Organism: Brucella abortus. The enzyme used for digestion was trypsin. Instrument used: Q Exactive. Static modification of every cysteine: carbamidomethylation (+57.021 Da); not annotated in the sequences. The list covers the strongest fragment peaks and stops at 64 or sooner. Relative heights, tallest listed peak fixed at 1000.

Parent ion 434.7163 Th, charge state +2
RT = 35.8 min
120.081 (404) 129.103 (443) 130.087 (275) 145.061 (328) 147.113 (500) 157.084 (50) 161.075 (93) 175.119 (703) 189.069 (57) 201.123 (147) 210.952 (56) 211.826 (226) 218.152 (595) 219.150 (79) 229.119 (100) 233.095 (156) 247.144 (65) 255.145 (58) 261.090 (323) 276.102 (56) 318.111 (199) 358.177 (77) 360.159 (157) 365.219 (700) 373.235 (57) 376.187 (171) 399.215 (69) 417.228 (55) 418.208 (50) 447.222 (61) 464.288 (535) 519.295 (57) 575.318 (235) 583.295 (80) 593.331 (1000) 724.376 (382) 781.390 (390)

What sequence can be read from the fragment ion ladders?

The neutral mass calculated from the precursor m/z 434.7163 and charge 2+ is 867.418 Da.

y ions read from the C-terminal end; the starting point is water plus a proton (19.018):
y1 147.113: +128.095 = K
y2 218.152: +71.039 = A
y3 365.219: +147.067 = F
y4 464.288: +99.069 = V
y5 593.331: +129.043 = E
y6 724.376: +131.045 = M
y7 781.390: +57.014 = G
Last y ion to MH+: 87.04 = S

b-ion series, N-terminus onward, starting at 1.007 (a proton):
b2 145.061: +144.054 = a gap (could be G + S, in either order)
b3 276.102: +131.041 = M

It matches SGMEVFAK, which is 867.416 Da by calculation.

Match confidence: near certain, 99%
Peak annotations: {"147.113": "y1 +K", "218.152": "y2 +A", "365.219": "y3 +F", "464.288": "y4 +V", "593.331": "y5 +E", "724.376": "y6 +M", "781.390": "y7 +G", "145.061": "b2 +SG", "276.102": "b3 +M", "129.103": "y1-H2O", "130.087": "y1-NH3", "201.123": "y2-NH3", "575.318": "y5-H2O", "161.075": "internal GM-CO", "189.069": "internal GM", "219.150": "internal VF-CO", "229.119": "internal EV", "233.095": "internal ME-CO", "247.144": "internal VF", "261.090": "internal ME", "318.111": "internal GME", "358.177": "internal EVF-H2O", "360.159": "internal MEV", "376.187": "internal EVF", "447.222": "internal EVFA", "120.081": "imm(F)"}